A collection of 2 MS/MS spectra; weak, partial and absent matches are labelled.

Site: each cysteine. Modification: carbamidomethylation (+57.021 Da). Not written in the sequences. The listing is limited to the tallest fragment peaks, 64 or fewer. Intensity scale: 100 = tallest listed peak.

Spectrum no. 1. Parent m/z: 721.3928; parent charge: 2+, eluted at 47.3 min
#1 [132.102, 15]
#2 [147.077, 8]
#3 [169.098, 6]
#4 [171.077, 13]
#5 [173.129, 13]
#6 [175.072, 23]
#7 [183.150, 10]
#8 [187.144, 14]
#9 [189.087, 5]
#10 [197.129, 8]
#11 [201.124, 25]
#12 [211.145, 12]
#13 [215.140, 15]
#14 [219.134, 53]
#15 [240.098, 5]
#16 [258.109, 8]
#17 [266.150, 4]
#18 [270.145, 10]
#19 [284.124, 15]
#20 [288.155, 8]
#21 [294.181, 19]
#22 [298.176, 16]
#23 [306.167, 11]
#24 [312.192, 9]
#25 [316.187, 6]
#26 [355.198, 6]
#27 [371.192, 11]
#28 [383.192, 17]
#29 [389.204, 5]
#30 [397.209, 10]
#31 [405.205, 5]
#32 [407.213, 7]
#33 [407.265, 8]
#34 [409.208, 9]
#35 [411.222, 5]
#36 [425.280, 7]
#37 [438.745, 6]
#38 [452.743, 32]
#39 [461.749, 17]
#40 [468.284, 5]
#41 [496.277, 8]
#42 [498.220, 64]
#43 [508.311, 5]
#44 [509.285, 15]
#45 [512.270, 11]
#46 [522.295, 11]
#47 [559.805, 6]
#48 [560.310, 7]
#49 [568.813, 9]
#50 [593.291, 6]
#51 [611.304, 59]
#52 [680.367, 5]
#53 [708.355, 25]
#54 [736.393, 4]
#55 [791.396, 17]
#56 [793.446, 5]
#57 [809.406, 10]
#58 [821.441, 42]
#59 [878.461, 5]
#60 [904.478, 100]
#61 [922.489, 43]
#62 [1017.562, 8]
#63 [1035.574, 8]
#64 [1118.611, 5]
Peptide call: none found

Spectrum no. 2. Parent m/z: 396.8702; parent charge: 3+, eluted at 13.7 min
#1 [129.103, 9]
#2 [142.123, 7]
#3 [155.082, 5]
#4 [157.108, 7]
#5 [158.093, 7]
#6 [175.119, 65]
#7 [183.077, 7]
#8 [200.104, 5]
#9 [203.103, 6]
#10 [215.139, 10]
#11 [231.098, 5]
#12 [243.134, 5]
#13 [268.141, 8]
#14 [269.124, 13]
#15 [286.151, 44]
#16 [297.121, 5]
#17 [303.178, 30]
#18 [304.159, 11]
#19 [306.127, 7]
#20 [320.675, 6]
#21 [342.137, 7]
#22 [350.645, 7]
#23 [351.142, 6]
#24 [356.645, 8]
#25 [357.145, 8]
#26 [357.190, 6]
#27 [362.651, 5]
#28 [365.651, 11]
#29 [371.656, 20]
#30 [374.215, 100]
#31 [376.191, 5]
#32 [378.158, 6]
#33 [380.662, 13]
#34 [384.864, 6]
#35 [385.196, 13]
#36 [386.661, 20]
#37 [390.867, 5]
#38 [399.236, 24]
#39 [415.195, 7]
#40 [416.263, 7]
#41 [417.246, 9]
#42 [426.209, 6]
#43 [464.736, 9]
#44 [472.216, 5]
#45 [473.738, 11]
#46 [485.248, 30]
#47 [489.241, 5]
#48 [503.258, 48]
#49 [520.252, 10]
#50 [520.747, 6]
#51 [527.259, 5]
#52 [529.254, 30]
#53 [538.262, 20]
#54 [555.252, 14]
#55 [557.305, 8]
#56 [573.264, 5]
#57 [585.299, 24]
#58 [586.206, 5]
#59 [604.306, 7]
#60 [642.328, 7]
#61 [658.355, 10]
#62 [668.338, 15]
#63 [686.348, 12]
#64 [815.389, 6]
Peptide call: unknown

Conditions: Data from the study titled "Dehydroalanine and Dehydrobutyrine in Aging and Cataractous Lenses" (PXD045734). Sampled organism(s): Homo sapiens. Sample details: material: lens fiber cells; extract: urea-insoluble fraction. The enzyme used for digestion was trypsin. Acquisition details: instrument Q Exactive, fragmentation HCD.